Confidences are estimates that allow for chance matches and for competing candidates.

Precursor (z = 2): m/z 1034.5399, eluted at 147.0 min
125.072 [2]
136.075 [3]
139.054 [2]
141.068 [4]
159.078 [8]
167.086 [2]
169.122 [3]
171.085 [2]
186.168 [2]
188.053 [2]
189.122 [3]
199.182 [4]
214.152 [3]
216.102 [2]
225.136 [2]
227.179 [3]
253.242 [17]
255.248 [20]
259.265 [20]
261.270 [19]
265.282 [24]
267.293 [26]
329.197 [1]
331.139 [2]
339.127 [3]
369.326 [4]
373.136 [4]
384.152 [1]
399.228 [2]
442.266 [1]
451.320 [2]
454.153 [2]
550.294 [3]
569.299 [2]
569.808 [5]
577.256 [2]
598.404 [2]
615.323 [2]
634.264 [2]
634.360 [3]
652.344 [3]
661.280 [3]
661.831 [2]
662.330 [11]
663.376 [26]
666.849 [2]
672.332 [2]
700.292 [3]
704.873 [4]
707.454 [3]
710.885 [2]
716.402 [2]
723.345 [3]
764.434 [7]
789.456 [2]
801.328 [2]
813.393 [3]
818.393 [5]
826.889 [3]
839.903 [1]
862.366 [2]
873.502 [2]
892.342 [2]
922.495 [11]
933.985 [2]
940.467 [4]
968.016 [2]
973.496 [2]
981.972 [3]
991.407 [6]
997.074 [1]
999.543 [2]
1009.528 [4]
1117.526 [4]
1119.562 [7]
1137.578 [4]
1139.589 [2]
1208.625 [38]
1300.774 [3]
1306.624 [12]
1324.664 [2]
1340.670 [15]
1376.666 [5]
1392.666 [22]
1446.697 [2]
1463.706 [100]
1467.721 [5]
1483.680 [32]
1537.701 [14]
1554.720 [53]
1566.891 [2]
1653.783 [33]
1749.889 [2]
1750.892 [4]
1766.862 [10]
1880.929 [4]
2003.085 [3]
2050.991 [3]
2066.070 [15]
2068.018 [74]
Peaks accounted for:
189.12	y2 +VA
550.29	b2 +[TMTpro]-NM
663.38	b3 +I
764.43	b4 +T
922.50	b6 +GT
1009.53	b7 +S
1137.58	b8 +Q
1208.63	b9 +A
1483.68	b11 +DC[Carbamidomethyl]
1554.72	b12 +A
1653.78	b13 +V
1766.86	b14 +L
1119.56	b8-H2O
1306.62	b10-NH3
1537.70	b12-NH3
Best match: [TMTpro]-NMITGTSQADC[Carbamidomethyl]AVLIVA 99%
PTMs: a TMTpro tag on the N-terminus and carbamidomethylation on C11 | Theoretical neutral mass: 2067.0665 Da | Mass error: -0.6 ppm | Matched intensity: 32% | Backbone bonds with an ion: 12 of 16 | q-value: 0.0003 | Measured neutral mass: 2067.065 Da | Cleavage: one end was not made by the enzyme | Residues the ladder does not order: N1-M2, G5-T6, D10-C11, V16-A17

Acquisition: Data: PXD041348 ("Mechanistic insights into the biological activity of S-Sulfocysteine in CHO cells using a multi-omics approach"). Taxonomy: Cricetulus griseus. Sample conditions: run type: fraction series; strain: CHO-K1 GS; material: cells; extract: tryptic peptides, high pH reversed-phase fraction; fraction: fraction 3. The digestion used trypsin. Instrument: timsTOF Pro.